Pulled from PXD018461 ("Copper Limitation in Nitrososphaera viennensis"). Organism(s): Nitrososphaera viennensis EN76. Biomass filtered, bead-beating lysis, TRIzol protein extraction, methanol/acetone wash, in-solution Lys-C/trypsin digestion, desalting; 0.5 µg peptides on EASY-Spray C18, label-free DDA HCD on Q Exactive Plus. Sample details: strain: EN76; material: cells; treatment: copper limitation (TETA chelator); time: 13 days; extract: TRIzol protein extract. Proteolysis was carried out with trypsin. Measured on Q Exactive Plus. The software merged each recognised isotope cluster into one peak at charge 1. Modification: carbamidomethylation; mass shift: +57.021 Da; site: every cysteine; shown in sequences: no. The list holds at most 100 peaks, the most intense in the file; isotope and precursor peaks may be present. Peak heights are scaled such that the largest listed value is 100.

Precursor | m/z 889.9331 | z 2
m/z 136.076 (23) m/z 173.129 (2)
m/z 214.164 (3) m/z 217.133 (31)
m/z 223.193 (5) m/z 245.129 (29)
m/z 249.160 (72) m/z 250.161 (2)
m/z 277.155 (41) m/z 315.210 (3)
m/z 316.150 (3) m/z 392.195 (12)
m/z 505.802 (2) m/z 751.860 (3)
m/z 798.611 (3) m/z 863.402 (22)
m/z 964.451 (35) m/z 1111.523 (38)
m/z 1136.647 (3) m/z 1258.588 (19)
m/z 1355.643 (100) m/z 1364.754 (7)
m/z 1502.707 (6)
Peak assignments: 136.076 -> imm. Y; 217.133 -> internal-FP-CO; 245.129 -> internal-FP; 249.160 -> a2; 250.161 -> a2 isotope; 277.155 -> b2; 392.195 -> y3-NH3; 751.860 -> y12^2+; 863.402 -> y7; 964.451 -> y8; 1111.523 -> y9; 1258.588 -> y10; 1355.643 -> y11; 1502.707 -> y12
Top candidate: YIFPFFTGSYFAYR, 90%
PTMs: none
Formula: C92H115N17O20
Theoretical neutral mass: 1777.8504 Da
Error: +0.7 ppm
Intensity explained: 94%
Bonds covered: 6 of 13
From protein: Methyltransferase type 11 (NVIE_022480, A0A060HIV2)
Order not shown by the fragments: Y1-I2, G8-R14